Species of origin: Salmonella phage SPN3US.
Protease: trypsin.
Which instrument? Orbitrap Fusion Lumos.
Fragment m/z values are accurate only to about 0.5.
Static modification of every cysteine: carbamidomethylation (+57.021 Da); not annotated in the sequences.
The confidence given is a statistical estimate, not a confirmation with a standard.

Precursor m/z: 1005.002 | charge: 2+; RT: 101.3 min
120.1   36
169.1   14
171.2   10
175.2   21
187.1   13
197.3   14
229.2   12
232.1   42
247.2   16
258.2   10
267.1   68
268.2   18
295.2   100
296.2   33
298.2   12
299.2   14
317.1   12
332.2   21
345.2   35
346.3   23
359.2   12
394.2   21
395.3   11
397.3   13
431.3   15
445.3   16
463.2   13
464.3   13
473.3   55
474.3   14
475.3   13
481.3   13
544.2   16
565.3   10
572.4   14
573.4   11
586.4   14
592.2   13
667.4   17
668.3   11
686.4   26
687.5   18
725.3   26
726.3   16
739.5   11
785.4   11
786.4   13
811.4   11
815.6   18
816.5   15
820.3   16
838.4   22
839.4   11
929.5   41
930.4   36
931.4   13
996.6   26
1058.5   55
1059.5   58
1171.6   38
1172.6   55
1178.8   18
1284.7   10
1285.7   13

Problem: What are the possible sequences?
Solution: {"FFVSEDIIENENVQLGR": "confident"}

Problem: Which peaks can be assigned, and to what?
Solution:
m/z 175.2: y1
m/z 232.1: y2
m/z 345.2: y3
m/z 473.3: y4
m/z 572.4: y5
m/z 686.4: y6
m/z 815.6: y7
m/z 929.5: y8
m/z 1058.5: y9
m/z 1171.6: y10
m/z 586.4: y10^2
m/z 1284.7: y11
m/z 295.2: b2
m/z 394.2: b3
m/z 481.3: b4
m/z 725.3: b6
m/z 838.4: b7
m/z 463.2: b4-18
m/z 592.2: b5-18
m/z 820.3: b7-18
m/z 267.1: a2
m/z 474.3: y4 isotope
m/z 726.3: b6 isotope
m/z 839.4: b7 isotope